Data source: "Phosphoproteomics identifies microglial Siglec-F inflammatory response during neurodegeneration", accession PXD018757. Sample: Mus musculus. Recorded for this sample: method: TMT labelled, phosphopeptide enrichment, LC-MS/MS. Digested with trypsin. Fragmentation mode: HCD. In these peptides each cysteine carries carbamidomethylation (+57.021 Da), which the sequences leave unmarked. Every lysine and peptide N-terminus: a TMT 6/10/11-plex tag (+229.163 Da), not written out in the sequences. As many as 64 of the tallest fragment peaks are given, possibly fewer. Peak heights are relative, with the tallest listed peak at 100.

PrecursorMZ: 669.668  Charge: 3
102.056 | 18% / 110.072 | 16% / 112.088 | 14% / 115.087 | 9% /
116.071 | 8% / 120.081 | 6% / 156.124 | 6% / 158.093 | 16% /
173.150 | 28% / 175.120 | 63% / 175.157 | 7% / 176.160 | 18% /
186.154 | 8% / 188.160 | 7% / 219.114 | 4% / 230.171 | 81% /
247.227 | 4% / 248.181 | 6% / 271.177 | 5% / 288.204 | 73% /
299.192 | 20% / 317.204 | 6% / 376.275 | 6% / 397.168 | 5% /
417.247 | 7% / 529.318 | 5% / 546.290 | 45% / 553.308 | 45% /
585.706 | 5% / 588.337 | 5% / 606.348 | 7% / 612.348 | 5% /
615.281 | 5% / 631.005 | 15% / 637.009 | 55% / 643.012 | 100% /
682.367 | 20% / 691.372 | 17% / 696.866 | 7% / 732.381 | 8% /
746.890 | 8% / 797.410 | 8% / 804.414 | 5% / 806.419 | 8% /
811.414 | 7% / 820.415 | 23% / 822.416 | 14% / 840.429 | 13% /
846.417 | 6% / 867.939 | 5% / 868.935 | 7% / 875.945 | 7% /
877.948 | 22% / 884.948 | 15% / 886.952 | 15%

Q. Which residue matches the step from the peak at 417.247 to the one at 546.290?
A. The separation is 129.043, consistent with glutamate (E) at residue mass 129.043.

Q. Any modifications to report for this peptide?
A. Yes, the peptide carries phosphorylation on S1.

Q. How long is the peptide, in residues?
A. Peptide length = 13 residues.

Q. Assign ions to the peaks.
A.
mz,ion
102.056,imm. E
112.088,imm. R-NH3
120.081,imm. F
158.093,y1-NH3
175.120,y1
219.114,FA internal
230.171,whole tag
271.177,y2-NH3
288.204,y2
397.168,b1
417.247,y3
546.290,y4
553.308,y7^2
588.337,b4-H3PO4
615.281,b3
637.009,parent-H3PO4^3
682.367,b9-H3PO4^2
696.866,y10^2
732.381,y11^2
746.890,b10-H3PO4^2
797.410,y12-NH3^2
804.414,b6-H3PO4
811.414,b11-H3PO4^2

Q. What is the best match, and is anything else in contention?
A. S(ph)FAATDSKDEELR
Confidence: very strong, 98%
Alternative assignments: none

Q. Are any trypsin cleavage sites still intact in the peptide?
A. Cleavage was missed after K8, for a total of 1.

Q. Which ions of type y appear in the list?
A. y1, y2, y3, y4, y7, y10 and y11.

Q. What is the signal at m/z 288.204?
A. The peak at m/z 288.204 is y2: the last 2 residues (LR), charge 1+.

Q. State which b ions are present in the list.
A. b1 and b3.